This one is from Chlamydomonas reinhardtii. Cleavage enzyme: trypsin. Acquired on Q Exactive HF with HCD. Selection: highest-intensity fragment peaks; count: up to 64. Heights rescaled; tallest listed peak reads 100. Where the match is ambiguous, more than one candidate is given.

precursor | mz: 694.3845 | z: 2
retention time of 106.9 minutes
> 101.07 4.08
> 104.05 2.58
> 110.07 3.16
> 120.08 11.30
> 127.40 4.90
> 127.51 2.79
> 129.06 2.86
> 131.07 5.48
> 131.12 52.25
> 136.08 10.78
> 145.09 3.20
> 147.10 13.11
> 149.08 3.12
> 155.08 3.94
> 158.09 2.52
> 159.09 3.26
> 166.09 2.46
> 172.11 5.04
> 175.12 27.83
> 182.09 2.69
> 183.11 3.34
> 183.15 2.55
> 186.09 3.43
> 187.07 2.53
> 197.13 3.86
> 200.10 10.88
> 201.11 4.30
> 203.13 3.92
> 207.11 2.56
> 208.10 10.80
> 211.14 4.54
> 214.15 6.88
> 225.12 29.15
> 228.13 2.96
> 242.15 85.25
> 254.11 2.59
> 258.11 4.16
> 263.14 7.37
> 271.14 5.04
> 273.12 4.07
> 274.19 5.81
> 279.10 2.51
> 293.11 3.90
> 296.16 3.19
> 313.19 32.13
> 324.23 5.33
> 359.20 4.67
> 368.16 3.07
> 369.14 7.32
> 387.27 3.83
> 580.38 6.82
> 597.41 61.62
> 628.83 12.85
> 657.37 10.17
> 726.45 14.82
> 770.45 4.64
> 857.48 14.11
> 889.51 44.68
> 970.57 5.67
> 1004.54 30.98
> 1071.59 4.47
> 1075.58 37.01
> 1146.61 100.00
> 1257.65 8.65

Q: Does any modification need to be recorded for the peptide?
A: The answer is no.

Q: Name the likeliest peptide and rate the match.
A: IQAADYEPLLVR, very high

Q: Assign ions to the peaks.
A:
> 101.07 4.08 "imm. Q"
> 104.05 2.58 "?"
> 110.07 3.16 "?"
> 120.08 11.30 "?"
> 127.40 4.90 "?"
> 127.51 2.79 "?"
> 129.06 2.86 "?"
> 131.07 5.48 "?"
> 131.12 52.25 "?"
> 136.08 10.78 "imm. Y"
> 145.09 3.20 "?"
> 147.10 13.11 "?"
> 149.08 3.12 "?"
> 155.08 3.94 "?"
> 158.09 2.52 "y1-NH3"
> 159.09 3.26 "?"
> 166.09 2.46 "?"
> 172.11 5.04 "internal-QA-CO"
> 175.12 27.83 "y1"
> 182.09 2.69 "?"
> 183.11 3.34 "?"
> 183.15 2.55 "internal-PL-CO"
> 186.09 3.43 "?"
> 187.07 2.53 "internal-AD"
> 197.13 3.86 "?"
> 200.10 10.88 "internal-QA"
> 201.11 4.30 "?"
> 203.13 3.92 "?"
> 207.11 2.56 "?"
> 208.10 10.80 "?"
> 211.14 4.54 "internal-PL"
> 214.15 6.88 "a2"
> 225.12 29.15 "b2-NH3"
> 228.13 2.96 "?"
> 242.15 85.25 "b2"
> 254.11 2.59 "?"
> 258.11 4.16 "internal-AAD"
> 263.14 7.37 "?"
> 271.14 5.04 "internal-QAA"
> 273.12 4.07 "?"
> 274.19 5.81 "y2"
> 279.10 2.51 "internal-DY"
> 293.11 3.90 "internal-YE"
> 296.16 3.19 "b3-NH3"
> 313.19 32.13 "b3"
> 324.23 5.33 "internal-PLL"
> 359.20 4.67 "?"
> 368.16 3.07 "?"
> 369.14 7.32 "?"
> 387.27 3.83 "y3"
> 580.38 6.82 "y5-NH3"
> 597.41 61.62 "y5"
> 628.83 12.85 "y11-H2O++"
> 657.37 10.17 "?"
> 726.45 14.82 "y6"
> 770.45 4.64 "?"
> 857.48 14.11 "?"
> 889.51 44.68 "y7"
> 970.57 5.67 "?"
> 1004.54 30.98 "y8"
> 1071.59 4.47 "?"
> 1075.58 37.01 "y9"
> 1146.61 100.00 "y10"
> 1257.65 8.65 "y11-NH3"

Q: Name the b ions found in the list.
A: b2 and b3.

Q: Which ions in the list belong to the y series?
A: y1, y2, y3, y5, y6, y7, y8, y9 and y10.